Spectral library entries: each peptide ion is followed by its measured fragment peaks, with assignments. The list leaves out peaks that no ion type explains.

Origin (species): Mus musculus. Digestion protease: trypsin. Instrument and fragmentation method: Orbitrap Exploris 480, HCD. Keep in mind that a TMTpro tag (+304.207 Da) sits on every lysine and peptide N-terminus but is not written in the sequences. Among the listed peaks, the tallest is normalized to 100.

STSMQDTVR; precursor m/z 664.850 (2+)
158.094 Th / 14 (y1-NH3+)
175.120 Th / 83 (y1+)
257.163 Th / 11 (y2-NH3+)
274.190 Th / 9 (y2+)
305.217 Th / 5 (intact tag)
327.132 Th / 4 (internal QDT-H2O)
345.143 Th / 4 (internal QDT)
347.141 Th / 3 (internal SMQ)
358.212 Th / 4 (y3-NH3+)
375.238 Th / 100 (y3+)
392.250 Th / 12 (b1+)
448.190 Th / 3 (internal TSMQ)
462.169 Th / 3 (internal SMQD)
473.240 Th / 9 (y4-NH3+)
490.266 Th / 15 (y4+)
493.298 Th / 6 (b2+)
562.322 Th / 8 (b3-H2O+)
580.332 Th / 32 (b3+)
601.297 Th / 5 (y5-NH3+)
618.326 Th / 6 (y5+)
655.845 Th / 7 (precursor-H2O++)
683.379 Th / 6 (a4+)
711.373 Th / 27 (b4+)
749.367 Th / 6 (y6+)
811.440 Th / 6 (a5+)
818.390 Th / 3 (y7-H2O+)
836.399 Th / 12 (y7+)
839.433 Th / 17 (b5+)
937.450 Th / 19 (y8+)
954.462 Th / 33 (b6+)
1037.498 Th / 8 (b7-H2O+)
1055.509 Th / 6 (b7+)
Conf.: 0.99

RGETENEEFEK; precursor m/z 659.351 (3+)
120.082 Th / 70 (Imm-F)
305.216 Th / 25 (intact tag)
324.197 Th / 14 (b3++)
439.243 Th / 29 (b5++)
451.324 Th / 100 (y1+)
496.265 Th / 26 (b6++)
552.275 Th / 13 (b7-NH3++)
560.786 Th / 65 (b7++)
562.355 Th / 24 (y2-H2O+)
580.368 Th / 76 (y2+)
625.308 Th / 82 (b8++)
630.360 Th / 19 (b3-NH3+)
647.386 Th / 10 (b3+)
653.681 Th / 32 (precursor-NH3+++)
689.838 Th / 9 (b9-H2O++)
698.843 Th / 26 (b9++)
727.438 Th / 67 (y3+)
731.407 Th / 15 (b4-NH3+)
763.365 Th / 34 (b10++)
838.473 Th / 12 (y4-H2O+)
849.486 Th / 14 (a5+)
856.480 Th / 25 (y4+)
860.453 Th / 16 (b5-NH3+)
877.480 Th / 21 (b5+)
974.496 Th / 17 (b6-NH3+)
991.524 Th / 23 (b6+)
1092.570 Th / 31 (a7+)
1120.565 Th / 24 (b7+)
1221.615 Th / 29 (a8+)
1232.581 Th / 15 (b8-NH3+)
1249.609 Th / 35 (b8+)
1368.688 Th / 23 (a9+)
1396.681 Th / 15 (b9+)
1497.730 Th / 19 (y10-H2O+)
1525.716 Th / 25 (b10+)
Conf.: 0.99